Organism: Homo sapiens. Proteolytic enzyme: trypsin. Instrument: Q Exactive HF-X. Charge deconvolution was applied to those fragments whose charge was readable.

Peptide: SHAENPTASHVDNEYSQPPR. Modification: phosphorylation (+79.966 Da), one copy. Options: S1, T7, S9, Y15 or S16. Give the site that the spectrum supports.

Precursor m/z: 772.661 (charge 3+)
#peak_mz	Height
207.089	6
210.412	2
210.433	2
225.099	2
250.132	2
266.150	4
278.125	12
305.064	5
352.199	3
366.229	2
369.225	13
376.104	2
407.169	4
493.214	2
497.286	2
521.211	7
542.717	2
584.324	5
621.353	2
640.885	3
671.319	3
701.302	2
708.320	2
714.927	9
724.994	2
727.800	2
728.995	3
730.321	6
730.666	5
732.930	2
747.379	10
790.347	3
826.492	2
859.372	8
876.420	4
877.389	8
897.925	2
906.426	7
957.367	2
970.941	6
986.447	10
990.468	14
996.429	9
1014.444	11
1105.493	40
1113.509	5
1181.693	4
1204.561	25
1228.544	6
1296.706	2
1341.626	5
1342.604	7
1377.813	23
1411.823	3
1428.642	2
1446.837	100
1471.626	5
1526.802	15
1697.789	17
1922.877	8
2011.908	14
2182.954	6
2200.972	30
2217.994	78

It is S1, and not T7, that fits y16 2+ at 906.426, y15 at 1697.789 and y18 at 2011.908. Take y16 2+ at 906.426, y15 at 1697.789 and y18 at 2011.908: this evidence fits S1 and not S9. Judged by y9 at 1105.493, y10 at 1204.561 and y15 at 1697.789, the fit is to S1 and not to Y15. The modification resides on S1; written in full, S(ph)HAENPTASHVDNEYSQPPR.

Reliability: 0.99
Peak labels: b2-H3PO4 at 207.089, SH internal at 225.099, b3-H3PO4 at 278.125, b2 at 305.064, y3-NH3 at 352.199, y3 at 369.225, b3 at 376.104, b4-H3PO4 at 407.169, y4 at 497.286, b5-H3PO4 at 521.211, y5 at 584.324, y11 2+ at 671.319, y6 at 747.379, b8-H3PO4 at 790.347, y7 at 876.420, b9-H3PO4 at 877.389, y16 2+ at 906.426, y17 2+ at 970.941, y8 at 990.468, b10-H3PO4 at 1014.444, y9 at 1105.493, b11-H3PO4 at 1113.509, y10 at 1204.561, b12-H3PO4 at 1228.544, y11 at 1341.626, y12 at 1428.642, b14-H3PO4 at 1471.626, y15 at 1697.789, y17-H2O at 1922.877, y18 at 2011.908